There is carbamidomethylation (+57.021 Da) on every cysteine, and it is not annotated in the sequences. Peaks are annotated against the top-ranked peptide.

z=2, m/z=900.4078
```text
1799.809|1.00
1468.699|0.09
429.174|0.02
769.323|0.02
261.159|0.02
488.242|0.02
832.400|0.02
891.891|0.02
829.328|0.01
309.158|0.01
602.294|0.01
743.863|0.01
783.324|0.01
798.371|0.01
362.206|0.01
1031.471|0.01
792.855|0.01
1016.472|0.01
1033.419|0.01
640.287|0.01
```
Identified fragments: 640.29: y6+, 769.32: y7+, 792.86: y14++, 1031.47: b9+, 891.89: precursor-NH3++
Assignment: TNDPFDKNVQ[+0.9840]YDSAGK [fairly confident]
Molecular formula: C77H114N20O30; Precursor error: +0.0 ppm; Cleavages seen: 3 of 15; Taxon: Flavobacterium johnsoniae; Order not shown by the fragments: T1-N2, D3-V9, Y11-K16

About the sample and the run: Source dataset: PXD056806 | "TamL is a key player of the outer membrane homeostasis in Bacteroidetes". The sample was obtained from Flavobacterium johnsoniae. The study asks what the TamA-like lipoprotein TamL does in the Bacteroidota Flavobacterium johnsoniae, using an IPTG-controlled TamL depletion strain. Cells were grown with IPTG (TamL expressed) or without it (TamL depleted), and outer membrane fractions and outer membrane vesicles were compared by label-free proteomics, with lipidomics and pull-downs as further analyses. The sample: medium: CYE medium. Digestion: trypsin. The instrument was timsTOF Pro.